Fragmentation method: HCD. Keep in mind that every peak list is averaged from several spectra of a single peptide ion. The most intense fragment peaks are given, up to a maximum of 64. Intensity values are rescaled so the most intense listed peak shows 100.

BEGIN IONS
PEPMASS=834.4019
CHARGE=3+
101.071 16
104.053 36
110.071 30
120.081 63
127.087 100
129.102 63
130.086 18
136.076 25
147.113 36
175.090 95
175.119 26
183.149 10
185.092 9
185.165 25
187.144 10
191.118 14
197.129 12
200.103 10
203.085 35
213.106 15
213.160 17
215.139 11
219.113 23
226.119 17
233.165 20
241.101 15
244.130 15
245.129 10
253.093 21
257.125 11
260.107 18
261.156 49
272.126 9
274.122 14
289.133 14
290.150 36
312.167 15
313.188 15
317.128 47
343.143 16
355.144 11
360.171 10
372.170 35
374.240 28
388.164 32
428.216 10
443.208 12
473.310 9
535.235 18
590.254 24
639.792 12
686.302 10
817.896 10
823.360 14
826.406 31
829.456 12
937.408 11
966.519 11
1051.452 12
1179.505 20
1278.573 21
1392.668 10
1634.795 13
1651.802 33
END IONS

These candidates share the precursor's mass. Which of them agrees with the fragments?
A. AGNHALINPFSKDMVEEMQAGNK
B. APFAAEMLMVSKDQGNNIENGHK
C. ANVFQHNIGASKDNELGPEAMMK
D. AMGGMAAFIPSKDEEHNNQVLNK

D
Match counts for b and y ions: 2 for A, 1 for B, 1 for C and 11 for D.

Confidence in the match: confident, 99%
Fragment ions:
101.071: immonium Q
104.053: immonium M
110.071: immonium H
120.081: immonium F
129.102: y1-H2O
130.086: y1-NH3
147.113: y1
175.090: a2
185.092: internal PS
185.165: internal VL-CO
191.118: internal AF-CO
203.085: b2
213.160: internal VL
219.113: internal AF
244.130: y2-NH3
260.107: b3
261.156: y2
274.122: internal MAA
289.133: a4
290.150: internal AAF
313.188: internal PSK
317.128: b4
374.240: y3
428.216: internal PSKD
473.310: y4
686.302: internal PSKDEE
817.896: y14-NH3^2
826.406: y14^2
829.456: y7
966.519: y8
1651.802: y14